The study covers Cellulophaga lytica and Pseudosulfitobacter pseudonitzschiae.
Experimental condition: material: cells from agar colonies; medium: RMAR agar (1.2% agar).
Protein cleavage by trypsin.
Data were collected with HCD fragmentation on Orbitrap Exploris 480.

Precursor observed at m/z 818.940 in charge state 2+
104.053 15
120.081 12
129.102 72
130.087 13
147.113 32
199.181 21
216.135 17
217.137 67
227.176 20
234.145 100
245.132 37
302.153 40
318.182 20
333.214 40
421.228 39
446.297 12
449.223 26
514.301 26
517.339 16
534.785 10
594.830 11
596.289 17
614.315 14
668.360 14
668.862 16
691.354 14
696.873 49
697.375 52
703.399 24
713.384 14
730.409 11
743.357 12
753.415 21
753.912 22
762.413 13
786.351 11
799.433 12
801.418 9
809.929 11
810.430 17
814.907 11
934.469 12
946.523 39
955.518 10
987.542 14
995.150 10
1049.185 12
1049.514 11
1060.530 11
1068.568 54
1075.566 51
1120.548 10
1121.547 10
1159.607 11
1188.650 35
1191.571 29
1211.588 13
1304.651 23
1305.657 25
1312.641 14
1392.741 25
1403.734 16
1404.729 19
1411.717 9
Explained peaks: y1 +K at 147.113; y2 +S at 234.145; y3 +V at 333.214; y4 +L at 446.297; y5 +A at 517.339; y7 +GE at 703.399; y9 +KD at 946.523; y10 +E at 1075.566; y11 +L at 1188.650; y11²⁺ at 594.830; y12²⁺ +F at 668.360; y13 +G at 1392.741; y13²⁺ at 696.873; y14²⁺ +L at 753.415; b2 +ML at 245.132; b3 +G at 302.153; b4 +F at 449.223; b6 +LE at 691.354; b8 +KD at 934.469; b11 +GEA at 1191.571; b11²⁺ at 596.289; b12 +L at 1304.651; b13 +V at 1403.734; y1-H2O at 129.102; y1-NH3 at 130.087; y2-H2O at 216.135; a2 at 217.137; a4 at 421.228; parent-H2O²⁺ at 809.929; parent-NH3²⁺ at 810.430; LGF internal at 318.182; Imm-M at 104.053; Imm-F at 120.081; y12²⁺ M+1 at 668.862; y13²⁺ M+1 at 697.375; y14²⁺ M+1 at 753.912; b12 M+1 at 1305.657; b13 M+1 at 1404.729
Possible identities:
1) MLGFLEKDGEALVSK [0.99]
Modified residues: none
Molecular formula: C73H121N17O23S
Share of listed intensity explained: 75%
Bonds covered: 12 of 14
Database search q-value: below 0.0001
From protein: Nucleotidyl transferase (Celly_1397, F0RHW0)
Position in protein: 238-252